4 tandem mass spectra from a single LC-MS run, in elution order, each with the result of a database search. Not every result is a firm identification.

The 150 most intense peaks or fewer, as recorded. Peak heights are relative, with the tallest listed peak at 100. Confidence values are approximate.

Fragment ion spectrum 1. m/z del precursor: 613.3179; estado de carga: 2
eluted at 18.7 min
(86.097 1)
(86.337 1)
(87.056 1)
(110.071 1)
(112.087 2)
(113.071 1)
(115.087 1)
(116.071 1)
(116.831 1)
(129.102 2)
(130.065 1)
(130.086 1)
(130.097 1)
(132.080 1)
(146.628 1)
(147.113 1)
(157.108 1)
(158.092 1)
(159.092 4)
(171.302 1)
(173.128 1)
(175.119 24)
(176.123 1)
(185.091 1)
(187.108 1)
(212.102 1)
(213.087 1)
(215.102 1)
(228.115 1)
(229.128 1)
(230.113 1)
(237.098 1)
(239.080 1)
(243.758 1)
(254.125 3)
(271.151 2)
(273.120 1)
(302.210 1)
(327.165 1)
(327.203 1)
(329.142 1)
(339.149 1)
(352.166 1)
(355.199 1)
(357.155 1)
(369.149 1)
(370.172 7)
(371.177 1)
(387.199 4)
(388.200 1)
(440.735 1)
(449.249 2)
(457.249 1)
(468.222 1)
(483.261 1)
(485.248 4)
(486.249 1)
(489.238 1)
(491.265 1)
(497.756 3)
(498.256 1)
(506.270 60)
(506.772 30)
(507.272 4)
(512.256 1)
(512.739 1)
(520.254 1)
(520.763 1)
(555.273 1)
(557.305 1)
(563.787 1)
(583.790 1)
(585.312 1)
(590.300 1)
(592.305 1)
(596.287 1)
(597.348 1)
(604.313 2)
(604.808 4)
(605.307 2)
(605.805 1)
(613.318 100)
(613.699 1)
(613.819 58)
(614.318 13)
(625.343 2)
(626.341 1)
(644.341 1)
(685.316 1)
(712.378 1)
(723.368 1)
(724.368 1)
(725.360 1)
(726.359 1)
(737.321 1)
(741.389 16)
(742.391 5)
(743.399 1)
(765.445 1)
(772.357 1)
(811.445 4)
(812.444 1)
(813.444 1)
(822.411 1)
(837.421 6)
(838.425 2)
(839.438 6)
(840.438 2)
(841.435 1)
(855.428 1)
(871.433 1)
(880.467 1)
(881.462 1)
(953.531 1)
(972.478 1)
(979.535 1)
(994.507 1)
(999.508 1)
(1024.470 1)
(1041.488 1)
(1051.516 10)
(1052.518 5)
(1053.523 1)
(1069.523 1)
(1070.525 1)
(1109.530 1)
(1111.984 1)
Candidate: VN(+0.98)NRPSGIPDR
Confidence: 99%
Chemical formula: C50H84N18O18 | Explained intensity: 88% | Precursor neutral mass: 1224.621 Da
Annotation: 86.097 = immonium L/I, 87.056 = immonium N, 112.087 = immonium R-NH3, 157.108 = y1-H2O, 158.092 = y1-NH3, 175.119 = y1, 176.123 = y1 iso1, 185.091 = int. PS, 187.108 = a2, 213.087 = int. PD, 215.102 = b2, 271.151 = int. NR, 273.120 = y2-NH3, 329.142 = b3, 355.199 = int. PSGI, 370.172 = y3-NH3, 371.177 = y3-NH3 iso1, 387.199 = y3, 388.200 = y3 iso1, 440.735 = y8-NH3²⁺, 449.249 = y8²⁺, 457.249 = a4, 468.222 = b4-NH3, 483.261 = y4-NH3, 485.248 = b4, 486.249 = b4 iso1, 497.756 = y9-NH3²⁺, 498.256 = y9-NH3²⁺ iso1, 506.270 = y9²⁺, 506.772 = y9²⁺ iso1, 507.272 = y9²⁺ iso2, 555.273 = y10-NH3²⁺, 557.305 = y5, 563.787 = y10²⁺, 604.313 = parent-H2O²⁺, 604.808 = parent-NH3²⁺, 605.307 = parent-NH3²⁺ iso1, 605.805 = parent-NH3²⁺ iso2, 613.318 = parent²⁺, 613.819 = parent²⁺ iso1, 614.318 = parent²⁺ iso2, 644.341 = y6, 724.368 = y7-NH3, 726.359 = b7, 741.389 = y7, 742.391 = y7 iso1, 743.399 = y7 iso2, 811.445 = a8, 812.444 = a8 iso1, 813.444 = a8 iso2, 822.411 = b8-NH3, 839.438 = b8, 840.438 = b8 iso1, 841.435 = b8 iso2, 880.467 = y8-NH3, 994.507 = y9-NH3, 1051.516 = b10, 1052.518 = b10 iso1, 1053.523 = b10 iso2, 1109.530 = y10-NH3

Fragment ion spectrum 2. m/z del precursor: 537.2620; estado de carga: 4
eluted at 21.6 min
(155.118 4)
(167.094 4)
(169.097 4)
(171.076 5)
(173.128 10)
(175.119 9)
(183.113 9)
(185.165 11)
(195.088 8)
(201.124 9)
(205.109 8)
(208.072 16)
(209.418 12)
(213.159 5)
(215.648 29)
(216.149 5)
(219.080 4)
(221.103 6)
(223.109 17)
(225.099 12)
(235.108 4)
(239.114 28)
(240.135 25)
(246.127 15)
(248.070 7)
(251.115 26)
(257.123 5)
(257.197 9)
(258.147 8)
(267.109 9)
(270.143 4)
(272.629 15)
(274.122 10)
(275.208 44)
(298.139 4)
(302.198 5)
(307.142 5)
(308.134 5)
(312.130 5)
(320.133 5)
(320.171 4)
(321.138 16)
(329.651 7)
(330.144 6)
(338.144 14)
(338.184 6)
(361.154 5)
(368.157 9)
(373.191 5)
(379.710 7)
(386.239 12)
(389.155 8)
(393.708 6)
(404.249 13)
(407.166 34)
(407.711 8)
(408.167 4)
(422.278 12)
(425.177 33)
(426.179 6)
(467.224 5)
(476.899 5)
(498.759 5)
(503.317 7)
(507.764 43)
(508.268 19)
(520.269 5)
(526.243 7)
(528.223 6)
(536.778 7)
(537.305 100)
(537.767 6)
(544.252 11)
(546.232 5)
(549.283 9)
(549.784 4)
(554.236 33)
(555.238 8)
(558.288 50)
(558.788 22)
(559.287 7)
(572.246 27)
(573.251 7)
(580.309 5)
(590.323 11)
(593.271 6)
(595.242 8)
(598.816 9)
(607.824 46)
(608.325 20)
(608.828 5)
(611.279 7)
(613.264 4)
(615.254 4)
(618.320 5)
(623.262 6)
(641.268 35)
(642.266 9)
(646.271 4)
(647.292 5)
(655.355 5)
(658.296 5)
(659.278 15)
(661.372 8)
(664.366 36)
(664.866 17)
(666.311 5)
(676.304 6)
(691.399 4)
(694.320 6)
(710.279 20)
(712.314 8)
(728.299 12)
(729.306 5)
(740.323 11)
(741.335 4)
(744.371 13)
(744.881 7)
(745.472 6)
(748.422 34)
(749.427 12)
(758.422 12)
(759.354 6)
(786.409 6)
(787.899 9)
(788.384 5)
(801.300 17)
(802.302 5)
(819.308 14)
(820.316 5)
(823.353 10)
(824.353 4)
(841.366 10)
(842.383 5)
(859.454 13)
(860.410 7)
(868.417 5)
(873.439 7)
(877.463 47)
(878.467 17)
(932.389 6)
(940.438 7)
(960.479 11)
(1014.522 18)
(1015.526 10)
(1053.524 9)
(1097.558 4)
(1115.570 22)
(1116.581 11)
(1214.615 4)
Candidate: (+26.02)-SHSSFSC(+57.02)LVTHEGSTVEKK
Confidence: 75%
Also possible: other (confidence 25%)
Precursor neutral mass: 2145.019 Da
Annotation: 173.128 = int. VT-CO, 183.113 = int. VT-H2O, 185.165 = int. LV-CO, 201.124 = int. VT, 213.159 = int. LV, 221.103 = int. TH-H2O, 225.099 = int. HS, 235.108 = int. SF, 239.114 = int. TH, 246.127 = int. C(+57.02)L-CO, 248.070 = int. SC(+57.02), 251.115 = b2, 257.197 = y2-H2O, 267.109 = int. HE, 274.122 = int. C(+57.02)L, 275.208 = y2, 312.130 = int. HSS, 320.133 = b3-H2O, 320.171 = int. VTH-H2O, 321.138 = b6-H2O²⁺, 330.144 = b6²⁺, 338.144 = b3, 338.184 = int. VTH, 361.154 = int. SC(+57.02)L, 368.157 = int. THE, 373.191 = int. C(+57.02)LV, 386.239 = y3-H2O, 404.249 = y3, 407.166 = b4-H2O, 408.167 = b4-H2O iso1, 425.177 = b4, 426.179 = b4 iso1, 467.224 = int. VTHE, 498.759 = y9-H2O²⁺, 503.317 = y4, 507.764 = y9²⁺, 508.268 = y9²⁺ iso1, 544.252 = a5, 549.283 = y10-H2O²⁺, 549.784 = y10-H2O²⁺ iso1, 554.236 = b5-H2O, 555.238 = b5-H2O iso1, 558.288 = y10²⁺, 558.788 = y10²⁺ iso1, 559.287 = y10²⁺ iso2, 572.246 = b5, 573.251 = b5 iso1, 598.816 = y11-H2O²⁺, 607.824 = y11²⁺, 608.325 = y11²⁺ iso1, 608.828 = y11²⁺ iso2, 641.268 = b6-H2O, 642.266 = b6-H2O iso1, 655.355 = y12-H2O²⁺, 659.278 = b6, 664.366 = y12²⁺, 664.866 = y12²⁺ iso1, 691.399 = y6, 744.371 = y13²⁺, 748.422 = y7, 749.427 = y7 iso1, 787.899 = y14²⁺, 801.300 = b7-H2O, 802.302 = b7-H2O iso1, 819.308 = b7, 820.316 = b7 iso1, 859.454 = y8-H2O, 877.463 = y8, 878.467 = y8 iso1, 932.389 = b8, 1014.522 = y9, 1015.526 = y9 iso1, 1097.558 = y10-H2O, 1115.570 = y10, 1116.581 = y10 iso1

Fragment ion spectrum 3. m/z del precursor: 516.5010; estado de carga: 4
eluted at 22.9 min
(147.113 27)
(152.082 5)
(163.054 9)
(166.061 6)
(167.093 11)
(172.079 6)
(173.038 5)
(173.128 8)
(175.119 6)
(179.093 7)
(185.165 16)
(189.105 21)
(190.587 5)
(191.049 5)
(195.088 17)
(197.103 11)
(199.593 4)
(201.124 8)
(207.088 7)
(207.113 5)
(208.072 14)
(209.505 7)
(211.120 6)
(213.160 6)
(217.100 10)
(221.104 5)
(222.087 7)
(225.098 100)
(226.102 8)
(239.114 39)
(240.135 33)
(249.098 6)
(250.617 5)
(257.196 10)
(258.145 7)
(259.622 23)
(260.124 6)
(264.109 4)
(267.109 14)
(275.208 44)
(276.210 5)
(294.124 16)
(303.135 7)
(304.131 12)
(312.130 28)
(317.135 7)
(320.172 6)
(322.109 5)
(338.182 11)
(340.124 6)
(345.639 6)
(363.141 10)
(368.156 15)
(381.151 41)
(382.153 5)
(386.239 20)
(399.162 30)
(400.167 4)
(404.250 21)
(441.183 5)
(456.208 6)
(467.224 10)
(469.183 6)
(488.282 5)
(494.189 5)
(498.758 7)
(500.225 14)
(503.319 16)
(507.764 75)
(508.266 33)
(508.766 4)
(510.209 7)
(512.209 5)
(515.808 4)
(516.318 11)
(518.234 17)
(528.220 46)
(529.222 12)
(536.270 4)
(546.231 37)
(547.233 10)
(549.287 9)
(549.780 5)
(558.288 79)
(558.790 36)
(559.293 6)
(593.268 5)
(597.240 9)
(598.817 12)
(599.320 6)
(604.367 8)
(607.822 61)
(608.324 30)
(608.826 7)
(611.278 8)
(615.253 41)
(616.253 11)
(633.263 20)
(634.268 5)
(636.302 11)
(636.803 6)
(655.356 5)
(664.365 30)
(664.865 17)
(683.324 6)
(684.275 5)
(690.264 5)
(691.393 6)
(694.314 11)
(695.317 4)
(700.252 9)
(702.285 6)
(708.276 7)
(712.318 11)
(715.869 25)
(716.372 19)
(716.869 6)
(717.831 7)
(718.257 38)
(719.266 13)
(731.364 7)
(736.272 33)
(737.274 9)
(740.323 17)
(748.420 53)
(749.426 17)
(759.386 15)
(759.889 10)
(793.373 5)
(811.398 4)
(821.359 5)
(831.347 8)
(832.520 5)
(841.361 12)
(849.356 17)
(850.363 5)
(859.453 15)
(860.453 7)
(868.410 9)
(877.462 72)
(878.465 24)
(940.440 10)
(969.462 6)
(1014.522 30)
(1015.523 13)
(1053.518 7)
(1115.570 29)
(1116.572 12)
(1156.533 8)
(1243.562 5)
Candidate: SHSSFSCLVTHEGSTVEKK
Confidence: 99%
Chemical formula: C87H139N25O31S | Explained intensity: 79% | Precursor neutral mass: 2061.975 Da
Annotation: 147.113 = y1, 163.054 = int. SC-CO, 173.038 = int. SC-H2O, 173.128 = int. VT-CO, 185.165 = int. LV-CO, 189.105 = int. CL-CO, 191.049 = int. SC, 197.103 = a2, 201.124 = int. VT, 207.088 = b2-H2O, 211.120 = int. TH-CO, 213.160 = int. LV, 217.100 = int. CL, 221.104 = int. TH-H2O, 225.098 = b2, 226.102 = b2 iso1, 239.114 = int. TH, 240.135 = int. EK-H2O, 249.098 = int. HE-H2O, 257.196 = y2-H2O, 258.145 = int. EK, 267.109 = int. HE, 275.208 = y2, 276.210 = y2 iso1, 304.131 = int. SCL, 312.130 = b3, 317.135 = b6²⁺, 320.172 = int. VTH-H2O, 338.182 = int. VTH, 368.156 = int. THE, 381.151 = b4-H2O, 382.153 = b4-H2O iso1, 386.239 = y3-H2O, 399.162 = b4, 400.167 = b4 iso1, 404.250 = y3, 467.224 = int. VTHE, 498.758 = y9-H2O²⁺, 503.319 = y4, 507.764 = y9²⁺, 508.266 = y9²⁺ iso1, 508.766 = y9²⁺ iso2, 518.234 = a5, 528.220 = b5-H2O, 529.222 = b5-H2O iso1, 546.231 = b5, 547.233 = b5 iso1, 549.287 = y10-H2O²⁺, 549.780 = y10-NH3²⁺, 558.288 = y10²⁺, 558.790 = y10²⁺ iso1, 559.293 = y10²⁺ iso2, 598.817 = y11-H2O²⁺, 599.320 = y11-H2O²⁺ iso1, 604.367 = y5, 607.822 = y11²⁺, 608.324 = y11²⁺ iso1, 608.826 = y11²⁺ iso2, 615.253 = b6-H2O, 616.253 = b6-H2O iso1, 633.263 = b6, 634.268 = b6 iso1, 655.356 = y12-H2O²⁺, 664.365 = y12²⁺, 664.865 = y12²⁺ iso1, 691.393 = y6, 708.276 = a7, 715.869 = y13²⁺, 716.372 = y13²⁺ iso1, 716.869 = y13²⁺ iso2, 718.257 = b7-H2O, 719.266 = b7-H2O iso1, 736.272 = b7, 737.274 = b7 iso1, 748.420 = y7, 749.426 = y7 iso1, 759.386 = y14²⁺, 759.889 = y14²⁺ iso1, 821.359 = a8, 831.347 = b8-H2O, 849.356 = b8, 850.363 = b8 iso1, 859.453 = y8-H2O, 860.453 = y8-H2O iso1, 877.462 = y8, 878.465 = y8 iso1, 1014.522 = y9, 1015.523 = y9 iso1, 1115.570 = y10, 1116.572 = y10 iso1

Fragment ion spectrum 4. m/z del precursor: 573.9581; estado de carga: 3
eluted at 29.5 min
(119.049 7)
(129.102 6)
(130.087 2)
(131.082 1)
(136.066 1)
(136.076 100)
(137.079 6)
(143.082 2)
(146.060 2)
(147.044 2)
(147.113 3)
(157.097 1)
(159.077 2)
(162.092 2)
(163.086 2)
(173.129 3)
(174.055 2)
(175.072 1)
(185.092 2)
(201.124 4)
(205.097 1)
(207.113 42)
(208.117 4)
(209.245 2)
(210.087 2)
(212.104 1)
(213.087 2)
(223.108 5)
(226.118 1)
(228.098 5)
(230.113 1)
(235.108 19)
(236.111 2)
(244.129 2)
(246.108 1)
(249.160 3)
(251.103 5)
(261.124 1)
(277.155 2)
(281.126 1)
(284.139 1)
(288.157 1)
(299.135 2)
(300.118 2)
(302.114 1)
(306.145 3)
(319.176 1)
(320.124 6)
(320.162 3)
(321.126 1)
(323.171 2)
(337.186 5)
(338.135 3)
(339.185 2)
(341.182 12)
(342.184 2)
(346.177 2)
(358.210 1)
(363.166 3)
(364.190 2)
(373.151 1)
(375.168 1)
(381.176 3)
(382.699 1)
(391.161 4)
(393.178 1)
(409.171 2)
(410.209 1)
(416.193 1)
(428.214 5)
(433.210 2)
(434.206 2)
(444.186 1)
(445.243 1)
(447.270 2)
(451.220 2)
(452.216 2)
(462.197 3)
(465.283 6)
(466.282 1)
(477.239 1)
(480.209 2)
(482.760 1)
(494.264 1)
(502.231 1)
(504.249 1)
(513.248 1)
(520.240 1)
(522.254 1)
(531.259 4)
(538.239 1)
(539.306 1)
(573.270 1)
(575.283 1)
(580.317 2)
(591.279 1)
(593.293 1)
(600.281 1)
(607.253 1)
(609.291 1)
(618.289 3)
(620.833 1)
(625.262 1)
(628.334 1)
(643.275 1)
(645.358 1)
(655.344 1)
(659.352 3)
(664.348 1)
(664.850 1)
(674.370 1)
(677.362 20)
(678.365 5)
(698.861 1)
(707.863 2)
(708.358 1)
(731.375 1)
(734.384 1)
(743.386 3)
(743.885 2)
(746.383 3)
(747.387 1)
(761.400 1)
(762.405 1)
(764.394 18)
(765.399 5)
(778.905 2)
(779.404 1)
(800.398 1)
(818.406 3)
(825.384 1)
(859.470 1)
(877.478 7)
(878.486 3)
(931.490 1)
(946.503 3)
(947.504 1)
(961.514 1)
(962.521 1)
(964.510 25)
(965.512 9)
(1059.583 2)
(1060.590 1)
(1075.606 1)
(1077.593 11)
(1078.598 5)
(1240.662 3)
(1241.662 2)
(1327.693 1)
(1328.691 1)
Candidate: YAASSYLSLSPDKW(+3.99)K
Confidence: 90%
Chemical formula: C79H118N18O25 | Explained intensity: 84% | Precursor neutral mass: 1718.852 Da
Annotation: 129.102 = y1-H2O, 130.087 = y1-NH3, 131.082 = int. AS-CO, 136.076 = immonium Y, 137.079 = immonium Y iso1, 143.082 = int. AA, 147.113 = y1, 157.097 = int. SP-CO, 159.077 = int. AS, 173.129 = int. LS-CO, 175.072 = int. SS, 185.092 = int. SP, 201.124 = int. LS, 207.113 = a2, 208.117 = a2 iso1, 212.104 = int. AAS-H2O, 213.087 = int. PD, 223.108 = int. SY-CO, 228.098 = int. ASS-H2O, 230.113 = int. AAS, 235.108 = b2, 236.111 = b2 iso1, 244.129 = int. DK, 246.108 = int. ASS, 249.160 = int. YL-CO, 251.103 = int. SY, 277.155 = int. YL, 288.157 = int. SLS, 300.118 = int. SPD, 306.145 = b3, 319.176 = y2-H2O, 320.124 = int. SSY-H2O, 320.162 = y2-NH3, 321.126 = int. SSY-H2O iso1, 337.186 = y2, 338.135 = int. SSY, 339.185 = y5²⁺, 341.182 = int. PDK, 342.184 = int. PDK iso1, 346.177 = int. SYL-H2O, 364.190 = int. SYL, 375.168 = b4-H2O, 382.699 = y6²⁺, 393.178 = b4, 409.171 = int. ASSY, 428.214 = int. SPDK, 434.206 = int. DKW(+3.99), 447.270 = y3-H2O, 451.220 = int. SSYL, 452.216 = a5, 462.197 = b5-H2O, 465.283 = y3, 466.282 = y3 iso1, 480.209 = b5, 482.760 = y8²⁺, 531.259 = int. PDKW(+3.99), 539.306 = y9²⁺, 580.317 = y4, 620.833 = y10²⁺, 625.262 = b6-H2O, 643.275 = b6, 655.344 = y11-H2O²⁺, 659.352 = y5-H2O, 664.348 = y11²⁺, 664.850 = y11²⁺ iso1, 677.362 = y5, 678.365 = y5 iso1, 698.861 = y12-H2O²⁺, 707.863 = y12²⁺, 734.384 = y13-H2O²⁺, 743.386 = y13²⁺, 743.885 = y13²⁺ iso1, 746.383 = y6-H2O, 747.387 = y6-H2O iso1, 764.394 = y6, 765.399 = y6 iso1, 778.905 = y14²⁺, 779.404 = y14²⁺ iso1, 825.384 = b8-H2O, 859.470 = y7-H2O, 877.478 = y7, 878.486 = y7 iso1, 946.503 = y8-H2O, 947.504 = y8-H2O iso1, 964.510 = y8, 965.512 = y8 iso1, 1059.583 = y9-H2O, 1060.590 = y9-H2O iso1, 1077.593 = y9, 1078.598 = y9 iso1, 1240.662 = y10, 1241.662 = y10 iso1, 1327.693 = y11, 1328.691 = y11 iso1

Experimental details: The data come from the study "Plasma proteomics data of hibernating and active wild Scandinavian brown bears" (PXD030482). The sample analysed here came from Ursus arctos arctos. Plasma proteomics of wild subadult Scandinavian brown bears sampled during hibernation (winter) and in the active state (summer). Paired winter and summer samples from the same bears allow identification of proteins linked to hibernation physiology. Sample conditions: material: blood plasma (EDTA); extract: 50K MWCO filter permeate. Protease: trypsin. The instrument was Q Exactive HF, and the fragmentation method was HCD.